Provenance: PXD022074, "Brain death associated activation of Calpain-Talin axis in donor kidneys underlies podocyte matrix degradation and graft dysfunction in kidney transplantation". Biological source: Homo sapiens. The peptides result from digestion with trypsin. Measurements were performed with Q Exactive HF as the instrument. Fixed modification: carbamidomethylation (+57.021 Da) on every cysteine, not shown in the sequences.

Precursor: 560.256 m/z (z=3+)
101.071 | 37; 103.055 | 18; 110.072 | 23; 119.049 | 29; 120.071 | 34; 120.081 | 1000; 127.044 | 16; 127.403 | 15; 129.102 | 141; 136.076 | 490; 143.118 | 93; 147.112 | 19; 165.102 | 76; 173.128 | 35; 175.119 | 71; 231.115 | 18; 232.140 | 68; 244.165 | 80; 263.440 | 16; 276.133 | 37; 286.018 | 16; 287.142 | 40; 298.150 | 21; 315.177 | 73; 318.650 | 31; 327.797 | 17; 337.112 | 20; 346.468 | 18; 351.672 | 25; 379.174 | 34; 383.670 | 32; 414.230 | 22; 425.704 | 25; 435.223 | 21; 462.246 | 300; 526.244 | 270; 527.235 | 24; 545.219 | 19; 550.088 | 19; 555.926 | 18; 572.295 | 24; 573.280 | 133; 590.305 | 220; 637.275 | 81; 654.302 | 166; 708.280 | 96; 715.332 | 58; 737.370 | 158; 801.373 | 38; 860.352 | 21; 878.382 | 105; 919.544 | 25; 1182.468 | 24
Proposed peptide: GIKDEDGYFQFM(ox)GR, confident
Mods: oxidation on M12
Molecular formula: C74H107N19O24S
Matched intensity: 74%
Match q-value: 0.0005
Assigned peaks: y1 +R (175.119) | y2 +G (232.140) | y3 +M(ox) (379.174) | y4 +F (526.244) | y5 +Q (654.302) | y6 +F (801.373) | b4 (414.230) | b7 +EDG (715.332) | b8 +Y (878.382) | y3-CH4SO (315.177) | y4-CH4SO (462.246) | y5-CH4SO (590.305) | y5-NH3 (637.275) | y6-CH4SO (737.370) | a2 (143.118) | int. FQ (276.133) | imm. Q (101.071) | imm. F (120.081) | imm. Y (136.076)